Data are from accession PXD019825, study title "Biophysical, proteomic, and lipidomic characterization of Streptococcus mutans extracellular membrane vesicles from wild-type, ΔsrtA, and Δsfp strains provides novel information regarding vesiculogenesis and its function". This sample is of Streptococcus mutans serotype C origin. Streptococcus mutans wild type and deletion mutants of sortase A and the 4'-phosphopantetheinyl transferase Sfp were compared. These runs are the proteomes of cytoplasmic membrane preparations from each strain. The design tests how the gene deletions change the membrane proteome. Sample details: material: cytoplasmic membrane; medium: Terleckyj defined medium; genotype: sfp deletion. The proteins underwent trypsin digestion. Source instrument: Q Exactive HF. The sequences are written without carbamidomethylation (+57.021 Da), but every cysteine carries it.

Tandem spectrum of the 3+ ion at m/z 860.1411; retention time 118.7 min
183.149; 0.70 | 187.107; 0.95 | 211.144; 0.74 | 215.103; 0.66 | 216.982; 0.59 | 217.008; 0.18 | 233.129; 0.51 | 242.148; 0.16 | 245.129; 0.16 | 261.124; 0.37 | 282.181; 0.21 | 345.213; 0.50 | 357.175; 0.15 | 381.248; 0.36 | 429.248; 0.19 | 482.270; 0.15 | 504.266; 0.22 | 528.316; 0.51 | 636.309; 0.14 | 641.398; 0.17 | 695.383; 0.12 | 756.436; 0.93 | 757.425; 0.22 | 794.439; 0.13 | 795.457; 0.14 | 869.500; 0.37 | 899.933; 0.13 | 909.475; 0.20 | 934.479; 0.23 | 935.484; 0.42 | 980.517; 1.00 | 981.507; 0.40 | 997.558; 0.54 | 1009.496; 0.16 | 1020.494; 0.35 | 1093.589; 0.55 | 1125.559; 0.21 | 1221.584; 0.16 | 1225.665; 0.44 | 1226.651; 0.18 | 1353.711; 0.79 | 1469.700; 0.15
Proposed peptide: FPIAVIDIQIDPYLADVNVHPTK (90%)
Molecular formula: C121H188N28O34; Theoretical neutral mass: 2577.3843 Da; Precursor mass error: +6.7 ppm; Cleavages seen: 15 of 22; Order not shown by the fragments: F1-P2, I3-A4, I10-D11, P12-Y13, N18-V19, P21-K23
Assigned peaks:
183.149; 0.70 internal-PI-CO | 187.107; 0.95 internal-DV-CO | 211.144; 0.74 internal-PI | 215.103; 0.66 internal-DV | 216.982; 0.59 unknown | 217.008; 0.18 unknown | 233.129; 0.51 y4-NH3 2+ | 242.148; 0.16 internal-IQ | 245.129; 0.16 b2 | 261.124; 0.37 internal-PY | 282.181; 0.21 internal-PIA | 345.213; 0.50 y3 | 357.175; 0.15 internal-DIQ | 381.248; 0.36 internal-PIAV | 429.248; 0.19 b4 | 482.270; 0.15 y4 | 504.266; 0.22 unknown | 528.316; 0.51 b5 | 636.309; 0.14 unknown | 641.398; 0.17 b6 | 695.383; 0.12 y6 | 756.436; 0.93 b7 | 757.425; 0.22 unknown | 794.439; 0.13 y7 | 795.457; 0.14 unknown | 869.500; 0.37 b8 | 899.933; 0.13 unknown | 909.475; 0.20 y8 | 934.479; 0.23 unknown | 935.484; 0.42 unknown | 980.517; 1.00 y9 | 981.507; 0.40 unknown | 997.558; 0.54 b9 | 1009.496; 0.16 unknown | 1020.494; 0.35 unknown | 1093.589; 0.55 y10 | 1125.559; 0.21 unknown | 1221.584; 0.16 unknown | 1225.665; 0.44 b11 | 1226.651; 0.18 unknown | 1353.711; 0.79 y12 | 1469.700; 0.15 unknown